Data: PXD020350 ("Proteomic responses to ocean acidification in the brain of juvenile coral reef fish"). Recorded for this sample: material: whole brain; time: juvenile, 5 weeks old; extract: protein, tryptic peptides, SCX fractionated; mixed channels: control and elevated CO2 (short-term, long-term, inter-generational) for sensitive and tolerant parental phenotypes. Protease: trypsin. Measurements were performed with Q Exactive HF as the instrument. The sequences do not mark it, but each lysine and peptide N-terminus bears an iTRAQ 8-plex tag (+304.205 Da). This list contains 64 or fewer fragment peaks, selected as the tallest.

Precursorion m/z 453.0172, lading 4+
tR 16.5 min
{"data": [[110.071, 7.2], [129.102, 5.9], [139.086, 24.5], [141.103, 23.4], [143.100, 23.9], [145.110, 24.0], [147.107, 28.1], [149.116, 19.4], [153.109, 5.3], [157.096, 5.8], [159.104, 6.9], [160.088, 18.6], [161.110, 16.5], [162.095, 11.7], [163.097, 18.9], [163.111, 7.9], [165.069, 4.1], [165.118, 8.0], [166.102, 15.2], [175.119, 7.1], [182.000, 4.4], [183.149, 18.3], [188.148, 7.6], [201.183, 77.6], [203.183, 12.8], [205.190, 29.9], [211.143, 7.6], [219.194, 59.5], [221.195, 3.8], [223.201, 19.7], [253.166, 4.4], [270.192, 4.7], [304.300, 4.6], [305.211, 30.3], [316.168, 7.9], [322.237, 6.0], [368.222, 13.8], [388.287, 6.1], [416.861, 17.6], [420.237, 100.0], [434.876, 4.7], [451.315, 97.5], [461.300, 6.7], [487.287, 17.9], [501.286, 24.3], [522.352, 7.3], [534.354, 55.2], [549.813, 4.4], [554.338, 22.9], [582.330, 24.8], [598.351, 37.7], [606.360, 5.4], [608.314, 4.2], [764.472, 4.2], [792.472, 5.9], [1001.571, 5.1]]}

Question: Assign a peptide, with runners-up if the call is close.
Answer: DLRPGSAPLM[Oxidation]K (99%)

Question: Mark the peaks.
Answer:
305.21: cleaved tag
420.24: b1
451.32: y1
501.29: b7++
534.35: y2-CH4SO
549.81: b8++
598.35: y2
606.36: b9++
1001.57: b7

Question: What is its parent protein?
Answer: Hemoglobin embryonic subunit alpha-like (A0A3Q1FFI1), residues 50 to 60; it is shared, with other genes numbering 1.

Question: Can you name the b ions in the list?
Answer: b1, b7, b8 and b9.